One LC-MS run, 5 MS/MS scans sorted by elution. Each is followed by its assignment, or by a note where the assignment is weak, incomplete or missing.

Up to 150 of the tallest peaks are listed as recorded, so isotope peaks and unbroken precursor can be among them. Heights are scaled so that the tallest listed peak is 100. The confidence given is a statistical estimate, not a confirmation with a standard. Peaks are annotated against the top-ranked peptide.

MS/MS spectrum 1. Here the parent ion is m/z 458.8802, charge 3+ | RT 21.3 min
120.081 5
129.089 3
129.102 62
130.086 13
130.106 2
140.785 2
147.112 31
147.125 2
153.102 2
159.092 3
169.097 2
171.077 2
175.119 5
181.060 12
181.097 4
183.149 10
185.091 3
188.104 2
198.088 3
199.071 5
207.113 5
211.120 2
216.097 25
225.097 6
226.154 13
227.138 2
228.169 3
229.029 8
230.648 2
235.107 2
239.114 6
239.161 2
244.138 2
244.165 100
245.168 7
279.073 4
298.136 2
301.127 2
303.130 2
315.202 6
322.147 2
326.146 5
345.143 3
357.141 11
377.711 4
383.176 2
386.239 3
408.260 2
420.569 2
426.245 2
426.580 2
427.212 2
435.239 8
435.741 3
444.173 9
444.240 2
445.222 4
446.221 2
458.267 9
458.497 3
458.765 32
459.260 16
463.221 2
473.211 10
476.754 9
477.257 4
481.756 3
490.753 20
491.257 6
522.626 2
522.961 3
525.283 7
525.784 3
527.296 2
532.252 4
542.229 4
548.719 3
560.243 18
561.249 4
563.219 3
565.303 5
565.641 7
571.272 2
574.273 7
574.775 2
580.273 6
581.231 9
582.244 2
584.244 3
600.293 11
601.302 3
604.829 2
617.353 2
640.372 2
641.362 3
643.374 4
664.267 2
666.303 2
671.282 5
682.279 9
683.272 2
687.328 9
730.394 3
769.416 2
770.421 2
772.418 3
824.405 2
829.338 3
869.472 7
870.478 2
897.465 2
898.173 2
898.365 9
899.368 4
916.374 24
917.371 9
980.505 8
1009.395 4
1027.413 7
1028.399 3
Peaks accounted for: 147.112: y1 +K, 244.165: y2 +P, 600.293: y6, 687.328: y7 +S, 463.221: y9^2+ +TH, 580.273: y11^2+ +SF, 216.097: b2 +SQ, 303.130: b3 +S, 129.102: y1-18, 130.086: y1-17, 226.154: y2-18, 227.138: y2-17, 198.088: b2-18, 199.071: b2-17, 671.282: b6-17, 188.104: a2, 322.147: int(HSP), 326.146: int(THS), 357.141: int(PSGD), 473.211: int(SFTH), 120.081: imm(F), 130.106: y1-18 13C, 245.168: y2 13C, 601.302: y6 13C
Peptide matches:
1. SQSFTHSPSGDPK 99%

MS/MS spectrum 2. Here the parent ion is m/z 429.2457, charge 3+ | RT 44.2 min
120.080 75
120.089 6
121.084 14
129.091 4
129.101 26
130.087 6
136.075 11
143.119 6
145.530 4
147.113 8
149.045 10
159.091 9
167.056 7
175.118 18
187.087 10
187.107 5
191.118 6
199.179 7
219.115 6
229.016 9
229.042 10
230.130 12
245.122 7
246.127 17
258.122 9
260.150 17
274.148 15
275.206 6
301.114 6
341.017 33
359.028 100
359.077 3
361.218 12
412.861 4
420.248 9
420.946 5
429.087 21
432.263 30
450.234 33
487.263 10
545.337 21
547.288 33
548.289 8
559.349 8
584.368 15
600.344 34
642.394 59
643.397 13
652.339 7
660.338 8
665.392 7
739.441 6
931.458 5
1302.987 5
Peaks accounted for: 175.118: y1 +R, 361.218: y3 +VS, 432.263: y4 +A, 545.337: y5 +L, 642.394: y6 +P, 739.441: y7 +P, 450.234: b4, 547.288: b5 +P, 274.148: b5^2+, 245.122: y2-17, 120.080: imm(F), 121.084: imm(F) 13C, 548.289: b5 13C, 643.397: y6 13C
Peptide matches:
1. KFSSPPPLAVSR 99%

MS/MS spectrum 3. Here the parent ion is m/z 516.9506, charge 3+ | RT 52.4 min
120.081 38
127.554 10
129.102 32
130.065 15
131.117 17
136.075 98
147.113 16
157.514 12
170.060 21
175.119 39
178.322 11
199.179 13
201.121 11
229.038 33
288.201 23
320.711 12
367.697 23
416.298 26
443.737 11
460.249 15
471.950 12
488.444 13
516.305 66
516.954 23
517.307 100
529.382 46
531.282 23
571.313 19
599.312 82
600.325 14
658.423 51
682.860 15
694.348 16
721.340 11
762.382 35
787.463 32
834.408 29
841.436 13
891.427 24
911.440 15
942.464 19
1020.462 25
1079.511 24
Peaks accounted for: 147.113: y1 +K, 416.298: y3 +LR, 529.382: y4 +I, 658.423: y5 +E, 787.463: y6 +E, 762.382: b6, 891.427: b7 +E, 1020.462: b8 +E, 129.102: y1-18, 320.711: y5-18^2+, 531.282: y8-18^2+, 516.954: p^3+, 136.075: imm(Y)
Peptide matches:
1. NIKNYEEEILRK 90%

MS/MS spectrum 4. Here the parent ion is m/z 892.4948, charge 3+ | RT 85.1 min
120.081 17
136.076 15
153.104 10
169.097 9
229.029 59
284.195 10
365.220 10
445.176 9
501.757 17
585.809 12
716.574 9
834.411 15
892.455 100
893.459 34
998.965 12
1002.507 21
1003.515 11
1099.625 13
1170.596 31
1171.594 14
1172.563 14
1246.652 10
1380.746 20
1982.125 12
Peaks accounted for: 834.411: y8, 1002.507: y10 +PA, 501.757: y10^2+, 1170.596: y12 +PA, 585.809: y12^2+, 1380.746: y14 +PL, 1099.625: b12, 1003.515: y10 13C, 1171.594: y12 13C
Peptide matches:
1. AAPTPTPAPVPVPVPLPAPAPAPHGEAR 60%

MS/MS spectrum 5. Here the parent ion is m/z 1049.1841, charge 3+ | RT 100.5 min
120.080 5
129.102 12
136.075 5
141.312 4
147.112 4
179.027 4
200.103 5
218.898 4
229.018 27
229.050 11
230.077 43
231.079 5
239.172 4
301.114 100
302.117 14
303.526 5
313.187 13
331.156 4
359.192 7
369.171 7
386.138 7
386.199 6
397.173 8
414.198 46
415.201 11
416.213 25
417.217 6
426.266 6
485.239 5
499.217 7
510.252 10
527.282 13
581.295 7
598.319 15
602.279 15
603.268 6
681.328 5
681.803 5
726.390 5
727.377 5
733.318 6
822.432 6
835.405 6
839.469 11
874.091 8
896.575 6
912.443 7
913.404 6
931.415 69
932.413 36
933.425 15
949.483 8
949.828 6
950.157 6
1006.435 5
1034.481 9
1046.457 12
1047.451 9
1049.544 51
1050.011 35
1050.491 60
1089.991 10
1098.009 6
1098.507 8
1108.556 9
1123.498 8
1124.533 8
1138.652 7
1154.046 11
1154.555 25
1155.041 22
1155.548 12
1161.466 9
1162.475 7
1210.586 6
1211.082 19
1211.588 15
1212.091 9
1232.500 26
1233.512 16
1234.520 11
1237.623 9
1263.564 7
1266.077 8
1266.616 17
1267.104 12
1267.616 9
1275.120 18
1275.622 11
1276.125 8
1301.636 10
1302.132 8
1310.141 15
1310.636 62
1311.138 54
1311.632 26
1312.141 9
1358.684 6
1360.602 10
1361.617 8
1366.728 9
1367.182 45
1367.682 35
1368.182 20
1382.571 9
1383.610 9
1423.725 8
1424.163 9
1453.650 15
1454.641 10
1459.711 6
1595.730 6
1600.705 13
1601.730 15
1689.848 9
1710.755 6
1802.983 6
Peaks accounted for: 147.112: y1 +K, 359.192: y3 +PD, 416.213: y4 +G, 602.279: y6 +GE, 733.318: y7 +M, 931.415: y9 +PT, 1161.466: y11 +DD, 1232.500: y12 +A, 1360.602: y13 +K, 1154.046: y21^2+, 1210.586: y22^2+ +L, 1310.141: y24^2+ +AQ, 230.077: b2 +DN, 301.114: b3 +A, 414.198: b4 +L, 527.282: b5 +L, 598.319: b6 +A, 839.469: b8 +QL, 129.102: y1-18, 913.404: y9-18, 397.173: b4-17, 510.252: b5-17, 581.295: b6-17, 822.432: b8-17, 200.103: int(AQ), 313.187: int(LAQ), 136.075: imm(Y), 231.079: b2 13C, 302.117: b3 13C, 415.201: b4 13C, 417.217: y4 13C, 932.413: y9 13C, 1154.555: y21^2+ 13C, 1162.475: y11 13C, 1233.512: y12 13C, 1234.520: y12 13C2, 1361.617: y13 13C
Peptide matches:
1. DNALLAQLIQDKLDAYKADDPTMGEGPDK 99%

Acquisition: Organism: Homo sapiens. Sarkosyl-insoluble pellets from frontal cortex of Alzheimer's disease brains were analysed by quantitative proteomics to measure amyloid-beta and tau peptides and their modifications. All runs are from AD brains; there is no control group. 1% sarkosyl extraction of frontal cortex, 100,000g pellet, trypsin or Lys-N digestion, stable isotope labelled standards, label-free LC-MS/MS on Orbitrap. Conditions of this sample: material: frontal cortex; clinical group: Alzheimer's disease. Proteolytic enzyme: trypsin. Peptides were fragmented with HCD and the spectra were recorded on Orbitrap Eclipse.